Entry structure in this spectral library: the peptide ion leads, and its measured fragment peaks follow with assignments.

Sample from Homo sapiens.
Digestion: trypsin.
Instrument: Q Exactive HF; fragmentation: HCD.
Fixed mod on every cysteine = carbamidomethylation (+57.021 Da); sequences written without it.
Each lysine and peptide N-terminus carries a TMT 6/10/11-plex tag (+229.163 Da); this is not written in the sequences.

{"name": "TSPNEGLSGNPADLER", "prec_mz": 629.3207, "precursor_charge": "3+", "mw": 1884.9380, "ms2": {"110.07": 28,"115.09": 6,"116.07": 5,"136.08": 15,"141.10": [9, "PA-CO internal"],"143.12": 7,"145.06": [9, "SG internal"],"157.10": 6,"158.09": [10, "y1-NH3"],"169.10": [7, "PA internal"],"173.06": 9,"173.15": 6,"175.12": [55, "y1"],"185.13": 6,"198.08": 7,"201.12": [8, "LS internal"],"212.10": [16, "PN internal"],"227.10": 6,"230.07": 7,"230.17": [42, "cleaved tag"],"230.18": 9,"244.16": 10,"259.10": [5, "SGN internal"],"269.12": [5, "GNP internal"],"284.12": [35, "PAD internal"],"287.13": [6, "y2-NH3"],"304.16": [9, "y2"],"315.18": 5,"319.14": 9,"324.12": 5,"331.22": [20, "b1"],"350.68": [10, "y6++"],"369.21": 5,"371.18": 10,"376.28": 16,"379.70": 8,"381.14": 6,"390.25": [10, "a2"],"390.69": 9,"399.69": 7,"400.24": [16, "b2-H2O"],"417.25": [58, "y3"],"418.25": [83, "b2"],"433.30": 13,"526.25": [6, "PADLE internal"],"532.27": [20, "y4"],"532.33": 5,"561.36": 6,"584.32": 7,"601.35": 17,"603.31": [22, "y5"],"674.44": 6,"683.34": [8, "y6-NH3"],"700.36": [78, "y6"],"730.39": [17, "a5"],"758.39": [34, "b5"],"787.41": [6, "a6"],"798.38": [11, "b6-NH3"],"814.40": [12, "y7"],"815.41": [100, "b6"],"871.43": [29, "y8"],"900.50": [11, "a7"],"928.49": [6, "b7"],"958.46": [42, "y9"]}}
Confidence: 99%

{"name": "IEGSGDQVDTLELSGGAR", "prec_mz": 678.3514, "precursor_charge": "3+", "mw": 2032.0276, "ms2": {"110.07": 14,"115.09": 9,"120.08": 19,"136.08": 50,"145.06": [24, "GS internal"],"158.09": [18, "y1-NH3"],"165.10": 12,"173.06": [84, "GD internal"],"175.12": [41, "y1"],"183.11": 36,"186.09": [9, "GGA internal"],"187.14": [15, "TL-CO internal"],"202.08": [13, "GSG internal"],"215.14": [19, "TL internal"],"217.08": [16, "DT internal"],"229.12": 29,"230.17": [84, "cleaved tag"],"230.18": 28,"241.08": 10,"243.13": [10, "LE internal"],"286.15": [11, "y3-NH3"],"294.14": 17,"302.10": 61,"312.16": 13,"315.26": [15, "a1"],"340.15": 21,"343.17": [10, "y4-NH3"],"343.25": [22, "b1"],"345.20": 12,"358.23": 16,"360.20": [25, "y4"],"373.14": 26,"376.28": 68,"384.30": 23,"385.70": 9,"447.23": [41, "y5"],"471.31": 11,"472.30": [26, "b2"],"473.33": 37,"507.32": 48,"529.32": [22, "b3"],"560.31": [51, "y6"],"598.34": [9, "b4-H2O"],"600.36": 28,"616.35": [34, "b4"],"620.40": 18,"655.36": [10, "b5-H2O"],"671.35": [12, "y7-H2O"],"673.37": [36, "b5"],"683.39": 13,"689.36": [58, "y7"],"701.40": 30,"707.43": 19,"788.40": [100, "b6"],"802.44": [21, "y8"],"804.45": 10,"805.42": 12,"821.47": 16,"888.46": [15, "a7"],"903.49": [21, "y9"],"916.46": [68, "b7"],"1000.50": [10, "y10-H2O"],"1015.53": [9, "b8"],"1018.52": [29, "y10"]}}
Confidence: 99%

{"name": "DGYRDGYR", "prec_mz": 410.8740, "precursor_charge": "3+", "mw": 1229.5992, "ms2": {"110.07": 20,"112.09": [27, "R-NH3 immonium"],"115.09": 21,"116.07": 15,"120.09": 10,"122.08": 7,"136.08": [83, "Y immonium"],"158.09": [26, "y1-NH3"],"167.10": 14,"175.12": [56, "y1"],"185.13": 34,"188.16": 9,"193.10": 14,"193.64": 19,"199.07": 13,"206.66": 17,"208.32": 31,"217.08": 32,"230.17": [64, "cleaved tag"],"236.18": 10,"247.20": 7,"271.19": 14,"273.21": 9,"279.70": 14,"293.70": 12,"302.70": 50,"329.19": 11,"339.20": 7,"341.25": 7,"343.73": 20,"344.22": 56,"344.25": 10,"345.20": [23, "b1"],"358.22": 21,"367.22": 100,"369.24": 45,"374.22": [10, "a2"],"376.28": 10,"393.23": 7,"395.20": [37, "y3"],"401.73": 15,"402.22": [27, "b2"],"418.71": [10, "b5++"],"430.25": 8,"443.71": [19, "y7++"],"447.22": [7, "b6++"],"454.33": 18,"482.33": 42,"484.27": 8,"494.28": 15,"510.23": [9, "y4"],"537.29": [13, "a3"],"541.37": 14,"545.28": 12,"551.35": 21,"565.32": 18,"569.36": 57,"576.32": 8,"582.31": 9,"632.34": 9,"649.30": [9, "y5-NH3"],"662.35": 33,"665.36": 20,"698.40": 14}}
Confidence: 99%

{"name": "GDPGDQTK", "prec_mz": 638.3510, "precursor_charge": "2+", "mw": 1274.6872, "ms2": {"110.07": 3,"112.09": 3,"115.09": 3,"120.10": 3,"134.04": 3,"155.08": [3, "PG internal"],"158.09": 5,"173.15": 4,"175.12": 11,"175.16": 3,"176.16": 4,"185.13": 5,"186.15": 7,"188.16": 8,"209.11": 10,"230.17": [68, "cleaved tag"],"230.18": 4,"245.08": 4,"259.20": [3, "a1"],"262.15": 3,"270.11": [4, "DPG internal"],"273.21": 3,"287.19": [10, "b1"],"313.24": 3,"319.17": 4,"330.23": 19,"376.28": [15, "y1"],"398.17": [4, "PGDQ internal"],"402.22": [100, "b2"],"415.25": 2,"444.28": 2,"462.23": 3,"463.31": 3,"477.32": [12, "y2"],"481.20": 2,"507.81": 3,"508.31": 4,"516.30": 3,"544.29": 5,"566.84": 2,"587.37": [3, "y3-H2O"],"588.35": [7, "y3-NH3"],"605.38": [22, "y3"],"629.35": [3, "parent-H2O++"],"629.85": [3, "parent-H2O++ isotope"],"630.35": [4, "parent-H2O++ 2nd isotope"],"671.32": [26, "b5"],"687.37": 4,"687.87": 5,"716.36": 4,"717.36": 5,"718.36": 5,"720.41": [3, "y4"],"728.38": 3,"729.38": 3,"731.37": 4,"777.43": [5, "y5"],"799.38": [5, "b6"],"856.47": [3, "y6-H2O"],"874.48": [55, "y6"],"918.43": 3,"1117.57": 5,"1118.57": 10,"1121.54": 6}}
Confidence: 99%